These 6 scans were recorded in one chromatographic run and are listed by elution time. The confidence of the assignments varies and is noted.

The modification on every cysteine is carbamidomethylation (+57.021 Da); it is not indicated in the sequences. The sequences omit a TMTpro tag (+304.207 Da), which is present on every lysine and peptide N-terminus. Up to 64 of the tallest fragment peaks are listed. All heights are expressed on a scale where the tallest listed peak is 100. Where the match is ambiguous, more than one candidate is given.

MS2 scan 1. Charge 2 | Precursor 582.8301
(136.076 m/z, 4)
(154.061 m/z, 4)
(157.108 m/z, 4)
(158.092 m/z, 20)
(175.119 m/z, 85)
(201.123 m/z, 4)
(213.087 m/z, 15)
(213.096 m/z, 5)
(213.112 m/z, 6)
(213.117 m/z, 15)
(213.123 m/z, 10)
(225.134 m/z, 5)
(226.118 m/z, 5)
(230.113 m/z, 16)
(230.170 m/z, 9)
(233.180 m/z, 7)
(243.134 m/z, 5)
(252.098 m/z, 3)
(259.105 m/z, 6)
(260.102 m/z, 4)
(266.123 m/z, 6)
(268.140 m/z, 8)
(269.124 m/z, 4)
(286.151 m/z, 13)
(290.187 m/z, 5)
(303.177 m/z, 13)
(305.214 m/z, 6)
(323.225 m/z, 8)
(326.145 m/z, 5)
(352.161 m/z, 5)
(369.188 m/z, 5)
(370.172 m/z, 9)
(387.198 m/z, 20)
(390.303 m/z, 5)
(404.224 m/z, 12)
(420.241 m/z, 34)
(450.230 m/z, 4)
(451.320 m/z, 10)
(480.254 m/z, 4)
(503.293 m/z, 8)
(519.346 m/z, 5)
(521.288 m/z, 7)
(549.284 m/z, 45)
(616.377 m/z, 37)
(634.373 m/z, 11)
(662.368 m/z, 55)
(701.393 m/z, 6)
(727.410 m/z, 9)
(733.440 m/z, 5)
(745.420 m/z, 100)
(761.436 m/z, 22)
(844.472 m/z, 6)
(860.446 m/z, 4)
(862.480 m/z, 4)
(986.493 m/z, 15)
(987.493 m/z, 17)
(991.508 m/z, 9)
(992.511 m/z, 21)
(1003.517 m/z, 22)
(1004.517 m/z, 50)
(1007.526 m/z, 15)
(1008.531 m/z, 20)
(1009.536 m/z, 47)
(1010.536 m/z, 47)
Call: DELVTQR [95%]
Formula: C43[13C]7H86N12[15N]2O17
Fragment ions:
- y(1)-H2O, 157.108
- y(1)-NH3, 158.092
- y(1), 175.119
- int VT, 201.123
- int TQ, 230.113
- int EL, 243.134
- y(2)-NH3, 286.151
- y(2), 303.177
- tag ion, 305.214
- y(3)-NH3, 387.198
- y(3), 404.224
- b(1), 420.241
- y(4), 503.293
- a(2), 521.288
- b(2), 549.284
- y(5), 616.377
- a(3), 634.373
- b(3), 662.368
- y(6)-H2O, 727.410
- a(4), 733.440
- y(6), 745.420
- b(4), 761.436
- b(5)-H2O, 844.472
- b(5), 862.480

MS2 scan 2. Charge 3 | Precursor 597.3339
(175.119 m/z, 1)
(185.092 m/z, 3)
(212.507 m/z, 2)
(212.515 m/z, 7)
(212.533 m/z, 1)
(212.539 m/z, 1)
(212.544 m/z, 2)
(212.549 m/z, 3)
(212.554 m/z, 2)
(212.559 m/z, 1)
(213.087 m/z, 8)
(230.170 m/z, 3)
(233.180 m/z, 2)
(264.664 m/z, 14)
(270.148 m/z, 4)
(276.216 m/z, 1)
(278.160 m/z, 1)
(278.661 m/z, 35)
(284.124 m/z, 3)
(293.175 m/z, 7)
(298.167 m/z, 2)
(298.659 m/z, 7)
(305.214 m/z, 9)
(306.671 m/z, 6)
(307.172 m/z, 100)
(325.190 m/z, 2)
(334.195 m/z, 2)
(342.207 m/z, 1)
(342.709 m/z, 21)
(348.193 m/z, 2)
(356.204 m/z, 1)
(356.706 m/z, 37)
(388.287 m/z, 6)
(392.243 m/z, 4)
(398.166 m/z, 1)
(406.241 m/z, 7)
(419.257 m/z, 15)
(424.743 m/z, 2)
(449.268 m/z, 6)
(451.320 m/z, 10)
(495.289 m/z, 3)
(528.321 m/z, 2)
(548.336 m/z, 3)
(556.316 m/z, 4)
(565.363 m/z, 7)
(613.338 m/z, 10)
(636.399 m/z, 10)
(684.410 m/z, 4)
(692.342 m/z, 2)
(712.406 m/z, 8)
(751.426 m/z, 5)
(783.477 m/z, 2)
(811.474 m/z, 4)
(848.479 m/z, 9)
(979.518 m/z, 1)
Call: NHGVVMPDANK [99%]
Formula: C65[13C]14H130N18[15N]4O22S
Fragment ions:
- int PD-CO, 185.092
- int PD, 213.087
- b(2)-NH3(2+), 270.148
- b(2)(2+), 278.661
- int PDA, 284.124
- b(3)-H2O(2+), 298.167
- b(3)-NH3(2+), 298.659
- tag ion, 305.214
- b(3)(2+), 307.172
- b(4)-NH3(2+), 348.193
- b(4)(2+), 356.706
- int PDAN, 398.166
- b(5)(2+), 406.241
- b(1), 419.257
- y(5)(2+), 424.743
- y(1), 451.320
- a(2), 528.321
- y(2)-NH3, 548.336
- b(2), 556.316
- y(2), 565.363
- b(3), 613.338
- y(3), 636.399
- a(4), 684.410
- b(4), 712.406
- y(4), 751.426
- a(5), 783.477
- b(5), 811.474
- y(5), 848.479
- y(6), 979.518

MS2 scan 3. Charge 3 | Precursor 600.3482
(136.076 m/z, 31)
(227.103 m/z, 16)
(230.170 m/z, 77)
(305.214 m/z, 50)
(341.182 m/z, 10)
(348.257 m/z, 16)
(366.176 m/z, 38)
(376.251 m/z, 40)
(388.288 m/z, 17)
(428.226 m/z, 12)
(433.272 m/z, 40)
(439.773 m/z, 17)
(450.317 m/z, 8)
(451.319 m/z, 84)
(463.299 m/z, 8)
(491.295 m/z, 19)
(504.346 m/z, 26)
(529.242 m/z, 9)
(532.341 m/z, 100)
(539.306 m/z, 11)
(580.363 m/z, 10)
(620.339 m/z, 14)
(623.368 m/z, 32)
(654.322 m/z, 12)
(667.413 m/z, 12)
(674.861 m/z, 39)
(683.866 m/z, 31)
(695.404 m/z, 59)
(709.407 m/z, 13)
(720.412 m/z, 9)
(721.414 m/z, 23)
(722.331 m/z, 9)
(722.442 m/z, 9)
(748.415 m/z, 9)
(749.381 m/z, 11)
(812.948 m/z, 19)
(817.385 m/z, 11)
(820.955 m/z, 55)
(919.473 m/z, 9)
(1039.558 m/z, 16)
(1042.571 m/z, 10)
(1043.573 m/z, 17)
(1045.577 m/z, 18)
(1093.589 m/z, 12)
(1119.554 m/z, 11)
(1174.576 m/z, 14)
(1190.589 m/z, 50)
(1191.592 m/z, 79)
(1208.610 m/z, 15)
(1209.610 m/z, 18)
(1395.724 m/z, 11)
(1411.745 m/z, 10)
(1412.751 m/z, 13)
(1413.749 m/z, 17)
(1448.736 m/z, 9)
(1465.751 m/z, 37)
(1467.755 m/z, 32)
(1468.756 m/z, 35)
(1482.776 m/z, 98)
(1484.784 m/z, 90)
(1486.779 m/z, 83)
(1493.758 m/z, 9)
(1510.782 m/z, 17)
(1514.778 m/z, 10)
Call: AGVYPERVGDK [98%]
Formula: C68[13C]14H133N17[15N]4O23
Fragment ions:
- immonium Y, 136.076
- tag ion, 305.214
- a(1), 348.257
- b(1), 376.251
- int RVGD, 428.226
- b(2), 433.272
- y(5)(2+), 439.773
- y(1), 451.319
- a(3), 504.346
- b(3), 532.341
- b(7)(2+), 539.306
- y(3), 623.368
- int PERVGD, 654.322
- a(4), 667.413
- b(10)(2+), 674.861
- b(4), 695.404
- y(4), 722.442

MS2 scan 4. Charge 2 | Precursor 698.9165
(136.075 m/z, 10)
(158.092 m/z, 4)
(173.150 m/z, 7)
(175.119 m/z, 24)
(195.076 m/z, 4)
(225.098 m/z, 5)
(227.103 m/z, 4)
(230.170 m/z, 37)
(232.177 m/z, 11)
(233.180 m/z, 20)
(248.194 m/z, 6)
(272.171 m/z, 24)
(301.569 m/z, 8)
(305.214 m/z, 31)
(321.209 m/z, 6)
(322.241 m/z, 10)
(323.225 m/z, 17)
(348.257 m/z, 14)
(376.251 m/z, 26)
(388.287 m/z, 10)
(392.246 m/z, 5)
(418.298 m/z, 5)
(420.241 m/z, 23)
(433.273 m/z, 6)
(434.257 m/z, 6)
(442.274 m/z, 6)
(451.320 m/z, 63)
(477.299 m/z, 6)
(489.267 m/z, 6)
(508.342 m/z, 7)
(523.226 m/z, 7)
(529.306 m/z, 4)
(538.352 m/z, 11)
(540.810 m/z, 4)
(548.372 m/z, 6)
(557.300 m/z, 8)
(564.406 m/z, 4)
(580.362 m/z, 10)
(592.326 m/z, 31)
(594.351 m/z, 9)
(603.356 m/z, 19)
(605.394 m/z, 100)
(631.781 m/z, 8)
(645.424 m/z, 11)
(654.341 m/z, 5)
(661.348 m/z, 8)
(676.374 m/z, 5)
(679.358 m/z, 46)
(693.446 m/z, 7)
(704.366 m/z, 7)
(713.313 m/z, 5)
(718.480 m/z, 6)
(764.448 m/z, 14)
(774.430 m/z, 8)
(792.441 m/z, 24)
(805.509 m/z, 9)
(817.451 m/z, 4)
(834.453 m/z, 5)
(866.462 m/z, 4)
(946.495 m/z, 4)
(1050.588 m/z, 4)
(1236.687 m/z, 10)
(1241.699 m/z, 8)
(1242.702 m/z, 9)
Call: ATDSLPGK [98%]
Formula: C49[13C]14H107N11[15N]4O19
Fragment ions:
- tag ion, 305.214
- a(1), 348.257
- b(1), 376.251
- y(1), 451.320
- b(2), 477.299
- y(2), 508.342
- b(3), 592.326
- y(3), 605.394
- b(4)-H2O, 661.348
- b(4), 679.358
- y(4), 718.480
- a(5), 764.448
- b(5)-H2O, 774.430
- b(5), 792.441
- y(5), 805.509

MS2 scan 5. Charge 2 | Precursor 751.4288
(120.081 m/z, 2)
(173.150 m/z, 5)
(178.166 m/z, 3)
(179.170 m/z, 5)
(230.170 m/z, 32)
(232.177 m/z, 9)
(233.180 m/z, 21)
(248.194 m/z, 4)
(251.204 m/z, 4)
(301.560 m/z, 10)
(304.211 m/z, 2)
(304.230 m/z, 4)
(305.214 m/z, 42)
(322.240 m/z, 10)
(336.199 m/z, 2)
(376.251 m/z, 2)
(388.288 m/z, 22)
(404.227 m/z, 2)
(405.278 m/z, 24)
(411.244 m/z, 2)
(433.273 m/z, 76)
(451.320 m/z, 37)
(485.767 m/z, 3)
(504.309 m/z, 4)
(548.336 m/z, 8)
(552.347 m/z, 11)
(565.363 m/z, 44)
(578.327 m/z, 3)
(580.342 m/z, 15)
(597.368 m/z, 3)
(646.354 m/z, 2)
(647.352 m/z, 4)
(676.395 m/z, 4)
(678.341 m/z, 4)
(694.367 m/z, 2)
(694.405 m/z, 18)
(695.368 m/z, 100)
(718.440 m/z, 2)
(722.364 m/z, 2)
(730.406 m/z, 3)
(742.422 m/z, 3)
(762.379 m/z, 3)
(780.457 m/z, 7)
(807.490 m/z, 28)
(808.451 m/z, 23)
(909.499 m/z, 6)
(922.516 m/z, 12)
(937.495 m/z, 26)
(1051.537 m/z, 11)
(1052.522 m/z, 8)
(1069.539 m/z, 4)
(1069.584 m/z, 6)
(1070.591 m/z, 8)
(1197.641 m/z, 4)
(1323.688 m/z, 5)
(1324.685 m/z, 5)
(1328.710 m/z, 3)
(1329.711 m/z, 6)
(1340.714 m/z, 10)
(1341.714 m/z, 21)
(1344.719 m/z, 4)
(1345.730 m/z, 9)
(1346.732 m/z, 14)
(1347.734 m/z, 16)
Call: ADFGLENK [70%]
Fragment ions:
- immonium F, 120.081
- tag ion, 305.214
- b(1), 376.251
- y(1), 451.320
- y(2)-NH3, 548.336
- y(2), 565.363
- y(3)-H2O, 676.395
- y(3), 694.405
- b(4), 695.368
- p-H2O(2+), 742.422
- a(5), 780.457
- y(4), 807.490
- b(5), 808.451
- a(6), 909.499
- b(6), 937.495
- b(7), 1051.537

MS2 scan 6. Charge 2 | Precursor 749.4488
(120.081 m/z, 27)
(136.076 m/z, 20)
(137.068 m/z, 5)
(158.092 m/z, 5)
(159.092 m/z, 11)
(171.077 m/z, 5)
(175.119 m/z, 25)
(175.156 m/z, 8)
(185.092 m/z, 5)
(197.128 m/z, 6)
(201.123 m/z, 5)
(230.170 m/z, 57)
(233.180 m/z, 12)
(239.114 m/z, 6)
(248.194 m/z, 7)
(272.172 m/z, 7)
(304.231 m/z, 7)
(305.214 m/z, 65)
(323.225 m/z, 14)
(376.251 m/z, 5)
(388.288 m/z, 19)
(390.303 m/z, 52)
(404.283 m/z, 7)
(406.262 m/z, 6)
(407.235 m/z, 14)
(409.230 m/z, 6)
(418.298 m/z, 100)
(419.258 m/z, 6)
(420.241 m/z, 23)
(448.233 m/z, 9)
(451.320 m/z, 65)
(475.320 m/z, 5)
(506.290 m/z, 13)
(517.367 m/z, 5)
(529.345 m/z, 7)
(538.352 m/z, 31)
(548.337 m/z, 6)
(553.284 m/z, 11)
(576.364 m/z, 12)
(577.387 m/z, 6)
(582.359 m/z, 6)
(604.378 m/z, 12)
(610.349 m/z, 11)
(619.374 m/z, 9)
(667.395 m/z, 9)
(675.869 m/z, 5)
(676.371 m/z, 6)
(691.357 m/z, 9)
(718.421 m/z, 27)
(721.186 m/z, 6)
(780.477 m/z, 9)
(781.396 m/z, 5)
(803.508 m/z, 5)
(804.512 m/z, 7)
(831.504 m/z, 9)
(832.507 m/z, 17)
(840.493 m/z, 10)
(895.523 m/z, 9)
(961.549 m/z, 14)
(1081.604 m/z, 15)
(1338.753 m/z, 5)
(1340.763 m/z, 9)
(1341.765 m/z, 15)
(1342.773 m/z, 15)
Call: LWNLESK [85%]
Formula: C57[13C]14H114N12[15N]4O18
Fragment ions:
- immonium W, 159.092
- tag ion, 305.214
- a(1), 390.303
- b(1), 418.298
- y(1), 451.320
- y(2), 538.352
- b(2), 604.378
- y(3), 667.395
- b(3), 718.421
- y(4), 780.477
- a(4), 803.508
- b(4), 831.504

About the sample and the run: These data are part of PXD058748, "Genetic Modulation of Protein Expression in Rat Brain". The sample is from Rattus norvegicus. Conditions of this sample: material: whole brain. Enzymatic digestion was performed using trypsin. Instrument: Orbitrap Fusion, HCD.